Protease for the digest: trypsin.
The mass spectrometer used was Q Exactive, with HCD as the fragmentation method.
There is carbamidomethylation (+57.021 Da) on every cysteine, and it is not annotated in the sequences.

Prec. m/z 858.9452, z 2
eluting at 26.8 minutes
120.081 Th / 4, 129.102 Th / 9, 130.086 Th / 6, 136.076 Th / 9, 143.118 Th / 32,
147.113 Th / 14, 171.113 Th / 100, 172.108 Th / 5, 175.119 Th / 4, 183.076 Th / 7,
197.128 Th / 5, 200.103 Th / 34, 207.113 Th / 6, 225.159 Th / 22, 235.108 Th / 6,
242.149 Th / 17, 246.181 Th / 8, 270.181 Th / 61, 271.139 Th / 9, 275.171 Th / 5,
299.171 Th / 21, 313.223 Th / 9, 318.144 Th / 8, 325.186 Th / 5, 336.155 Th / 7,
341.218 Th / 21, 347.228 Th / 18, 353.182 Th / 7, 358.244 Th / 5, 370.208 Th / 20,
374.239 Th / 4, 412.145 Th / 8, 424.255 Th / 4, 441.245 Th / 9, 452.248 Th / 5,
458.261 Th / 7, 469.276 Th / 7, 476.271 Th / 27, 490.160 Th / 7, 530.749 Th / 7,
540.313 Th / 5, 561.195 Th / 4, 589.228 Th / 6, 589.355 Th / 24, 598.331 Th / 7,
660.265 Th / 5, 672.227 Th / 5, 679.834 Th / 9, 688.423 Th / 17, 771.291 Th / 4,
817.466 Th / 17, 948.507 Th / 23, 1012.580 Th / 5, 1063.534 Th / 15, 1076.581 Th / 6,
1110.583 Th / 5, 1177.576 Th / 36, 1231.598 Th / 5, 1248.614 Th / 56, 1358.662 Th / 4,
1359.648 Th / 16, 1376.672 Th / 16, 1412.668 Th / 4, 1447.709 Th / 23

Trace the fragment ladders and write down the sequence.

Precursor m/z 858.9452, charge 2+, neutral mass 1715.876 Da.

We read the y series from the C-terminus, starting from water plus a proton (19.018):
y1 147.113: +128.095 = K
y2 246.181: +99.068 = V
y3 347.228: +101.047 = T
y4 476.271: +129.043 = E
y5 589.355: +113.084 = L/I
y6 688.423: +99.068 = V
y7 817.466: +129.043 = E
y8 948.507: +131.041 = M
y9 1063.534: +115.027 = D
y10 1177.576: +114.042 = N
y11 1248.614: +71.038 = A
y12 1376.672: +128.058 = Q
y13 1447.709: +71.037 = A
From the end of the y ladder to the whole peptide (MH+): 269.17 = a gap consistent with L/I + R

Starting from a proton (1.007), the b series reads from the N-terminus:
b2 171.113: +170.106 = a gap consistent with A + V, or G + L/I
b3 270.181: +99.068 = V
b4 341.218: +71.037 = A
b5 469.276: +128.058 = Q
b6 540.313: +71.037 = A

The steps fix (170.106 Da)VAQANDMEVLETVK, where a mass stands for residues that they leave open. L is written for L/I.

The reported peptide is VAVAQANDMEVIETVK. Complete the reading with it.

170.106 Da is VA, whose residues add up to 170.106.
Calculated mass 1715.876 Da; observed 1715.876 Da.

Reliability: 99%
Matched peaks:
171.11	b_2
270.18	b_3
1248.61	y_11
1177.58	y_10
200.10	internal-AQ
143.12	a_2
476.27	y_4
589.36	y_5
1447.71	y_13
948.51	y_8
341.22	b_4
299.17	internal-VAQ
370.21	internal-AVAQ
347.23	y_3
688.42	y_6
817.47	y_7
242.15	internal-AVA
1376.67	y_12
1359.65	y_12-NH3
1063.53	y_9
147.11	y_1
271.14	internal-AQA
129.10	y_1-H2O
313.22	a_4
679.83	y_12-H2O++
246.18	y_2
490.16	internal-NDME
458.26	y_4-H2O
469.28	b_5
130.09	y_1-NH3
1231.60	y_11-NH3
172.11	internal-AQ-CO
540.31	b_6
452.25	b_5-NH3
1358.66	y_12-H2O